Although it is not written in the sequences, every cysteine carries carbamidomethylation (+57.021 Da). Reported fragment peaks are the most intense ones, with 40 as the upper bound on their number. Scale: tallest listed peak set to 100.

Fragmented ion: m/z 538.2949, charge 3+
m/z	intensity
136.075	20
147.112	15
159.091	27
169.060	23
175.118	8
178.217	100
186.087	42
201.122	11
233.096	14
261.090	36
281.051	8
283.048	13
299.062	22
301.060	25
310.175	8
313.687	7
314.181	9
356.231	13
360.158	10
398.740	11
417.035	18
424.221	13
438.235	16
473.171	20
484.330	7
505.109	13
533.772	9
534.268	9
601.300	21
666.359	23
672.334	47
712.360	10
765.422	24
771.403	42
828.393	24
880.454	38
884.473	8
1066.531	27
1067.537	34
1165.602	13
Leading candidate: QSISK[GG]ALVAYYQK (confidence 0.98)
Modified residues: a diglycine remnant of ubiquitin on K5
Chemical formula: C73H117N19O22
Calculated monoisotopic mass: 1611.8621 Da
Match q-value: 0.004
Precursor neutral mass: 1611.863 Da
Annotation: 136.075 immonium Y, 147.112 y1, 438.235 y3, 601.300 y4, 672.334 y5, 712.360 b6-NH3, 771.403 y6, 884.473 y7

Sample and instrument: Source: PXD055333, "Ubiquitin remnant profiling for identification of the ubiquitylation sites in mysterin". Source organism: Homo sapiens. Conditions of this sample: strain: HEK293T; material: cells; genotype: mysterin RING finger mutant (H4014N) overexpression; extract: K-ε-GG ubiquitin remnant peptide enrichment. Protein digestion was performed with trypsin. Fragmentation by HCD; spectra measured on Orbitrap Fusion Lumos.